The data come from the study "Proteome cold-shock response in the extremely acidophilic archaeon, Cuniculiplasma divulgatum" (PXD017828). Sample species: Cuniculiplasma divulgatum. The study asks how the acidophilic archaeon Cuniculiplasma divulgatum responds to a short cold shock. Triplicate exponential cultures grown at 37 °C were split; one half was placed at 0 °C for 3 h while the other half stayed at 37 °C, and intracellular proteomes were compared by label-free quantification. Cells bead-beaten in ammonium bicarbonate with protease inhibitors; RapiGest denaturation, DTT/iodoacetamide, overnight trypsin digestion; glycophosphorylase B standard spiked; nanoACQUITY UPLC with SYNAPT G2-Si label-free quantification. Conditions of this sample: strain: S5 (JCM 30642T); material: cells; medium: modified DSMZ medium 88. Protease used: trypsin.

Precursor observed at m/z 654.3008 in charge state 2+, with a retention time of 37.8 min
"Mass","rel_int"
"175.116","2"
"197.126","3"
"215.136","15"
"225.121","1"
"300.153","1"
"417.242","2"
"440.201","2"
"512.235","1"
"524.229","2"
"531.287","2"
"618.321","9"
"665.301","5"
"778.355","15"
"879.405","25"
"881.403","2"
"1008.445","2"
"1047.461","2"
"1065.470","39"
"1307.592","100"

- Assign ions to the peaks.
  y1 at 175.116 | a2 at 215.136 | b2-H2O at 225.121 | b3 at 300.153 | y3 at 417.242 | y7^2 at 440.201 | b5-H2O at 512.235 | y9-H2O^2 at 524.229 | y4 at 531.287 | y5 at 618.321 | y6 at 778.355 | y7 at 879.405 | y8 at 1008.445 | y9-H2O at 1047.461 | y9 at 1065.470 | precursor at 1307.592

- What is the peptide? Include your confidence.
  EIGETC[Carbamidomethyl]SNIER
Confidence: 99%

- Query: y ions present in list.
  y1, y3, y4, y5, y6, y7, y8 and y9.

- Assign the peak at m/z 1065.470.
  What appears at m/z 1065.470 is y9, namely the last 9 residues (GETCSNIER), charge 1+.

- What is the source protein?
  Large ribosomal subunit protein uL6 (rpl6, A0A1N5VXC9), residues 145 to 155.

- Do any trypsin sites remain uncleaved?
  No, none.